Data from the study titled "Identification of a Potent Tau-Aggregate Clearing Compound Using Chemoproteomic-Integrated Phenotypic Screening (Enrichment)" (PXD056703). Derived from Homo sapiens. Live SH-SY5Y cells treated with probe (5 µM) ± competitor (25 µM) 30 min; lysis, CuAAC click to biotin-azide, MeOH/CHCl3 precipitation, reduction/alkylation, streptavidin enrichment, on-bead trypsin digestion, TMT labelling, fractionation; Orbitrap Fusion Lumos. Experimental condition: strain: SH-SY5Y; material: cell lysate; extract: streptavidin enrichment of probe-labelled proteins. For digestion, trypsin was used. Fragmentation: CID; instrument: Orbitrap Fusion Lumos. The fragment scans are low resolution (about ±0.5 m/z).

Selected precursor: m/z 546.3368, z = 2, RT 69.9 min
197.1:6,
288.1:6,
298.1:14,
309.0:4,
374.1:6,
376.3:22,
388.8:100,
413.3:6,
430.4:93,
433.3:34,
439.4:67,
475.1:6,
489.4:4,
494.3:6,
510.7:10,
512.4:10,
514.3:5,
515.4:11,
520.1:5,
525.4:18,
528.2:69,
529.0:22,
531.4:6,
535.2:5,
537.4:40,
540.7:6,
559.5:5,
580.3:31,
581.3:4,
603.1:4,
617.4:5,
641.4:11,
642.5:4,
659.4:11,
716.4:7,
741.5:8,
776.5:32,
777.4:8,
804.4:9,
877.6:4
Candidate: LTTPVFGK[TMT6plex]
Confidence: 0.99
Mods: a TMT 6/10/11-plex tag on K8
Calculated mass: 1090.6589 Da
Bond coverage: 6 of 7
Protein: Lanosterol 14-alpha demethylase (CYP51A1, Q16850)
Organism: Homo sapiens
Observed mass: 1090.659 Da
Order not shown by the fragments: L1-T2
Peaks accounted for: b2-18 (197.1), a3 (288.1), b3-18 (298.1), y1 (376.3), y5(2+) (388.8), b4 (413.3), y6-18(2+) (430.4), y2 (433.3), y6(2+) (439.4), b5-18 (494.3), b5 (512.4), p-18(2+) (537.4), y3 (580.3), y3 13C (581.3), b6-18 (641.4), b6-18 13C (642.5), b6 (659.4), b7 (716.4), y5 (776.5), y5 13C (777.4), y6 (877.6)